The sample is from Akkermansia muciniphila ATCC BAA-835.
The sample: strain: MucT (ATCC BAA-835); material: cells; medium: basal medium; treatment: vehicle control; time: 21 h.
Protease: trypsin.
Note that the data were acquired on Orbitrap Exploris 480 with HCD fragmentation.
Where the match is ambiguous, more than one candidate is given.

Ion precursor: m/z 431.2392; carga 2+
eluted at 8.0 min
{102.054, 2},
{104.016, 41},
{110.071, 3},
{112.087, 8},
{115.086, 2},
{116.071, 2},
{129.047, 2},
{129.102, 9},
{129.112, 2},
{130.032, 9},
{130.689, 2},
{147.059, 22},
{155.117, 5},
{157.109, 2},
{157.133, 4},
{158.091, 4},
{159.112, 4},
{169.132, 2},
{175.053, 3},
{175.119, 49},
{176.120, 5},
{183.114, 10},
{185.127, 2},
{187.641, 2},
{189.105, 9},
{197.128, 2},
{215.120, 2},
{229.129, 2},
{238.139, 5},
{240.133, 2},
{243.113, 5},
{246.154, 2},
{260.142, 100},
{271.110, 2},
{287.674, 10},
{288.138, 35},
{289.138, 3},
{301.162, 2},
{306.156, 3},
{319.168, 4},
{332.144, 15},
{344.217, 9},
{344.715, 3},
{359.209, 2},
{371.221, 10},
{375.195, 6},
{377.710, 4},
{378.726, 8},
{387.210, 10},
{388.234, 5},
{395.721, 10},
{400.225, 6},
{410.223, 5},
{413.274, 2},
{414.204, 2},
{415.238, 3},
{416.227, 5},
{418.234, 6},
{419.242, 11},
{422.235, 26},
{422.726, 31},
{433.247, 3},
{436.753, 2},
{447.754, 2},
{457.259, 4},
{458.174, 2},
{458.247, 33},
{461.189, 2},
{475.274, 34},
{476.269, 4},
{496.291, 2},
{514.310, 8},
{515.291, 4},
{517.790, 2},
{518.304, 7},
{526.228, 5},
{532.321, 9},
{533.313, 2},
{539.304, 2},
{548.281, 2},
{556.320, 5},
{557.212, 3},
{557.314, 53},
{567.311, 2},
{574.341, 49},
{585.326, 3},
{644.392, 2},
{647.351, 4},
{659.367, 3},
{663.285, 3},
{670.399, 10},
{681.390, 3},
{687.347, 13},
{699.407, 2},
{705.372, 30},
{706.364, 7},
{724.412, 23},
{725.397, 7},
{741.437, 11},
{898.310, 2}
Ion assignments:
175.119,y1
475.274,y4
238.139,y4(2+)
574.341,y5
287.674,y5(2+)
344.217,y6(2+)
288.138,b2
387.210,b3
157.109,y1-H2O
158.091,y1-NH3
457.259,y4-H2O
458.247,y4-NH3
557.314,y5-NH3
670.399,y6-NH3
147.059,a1
260.142,a2
359.209,a3
422.235,prec-H2O(2+)
422.726,prec-NH3(2+)
301.162,internal-SGR
112.087,R-NH3 immonium
176.120,y1 iso1
Possible sequences:
- C(pam)LVSGRR, probability 90%
Modifications: propionamide on C1; Molecular formula: C34H64N14O10S; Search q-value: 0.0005; Precursor neutral mass: 860.464 Da; Order not shown by the fragments: S4-R6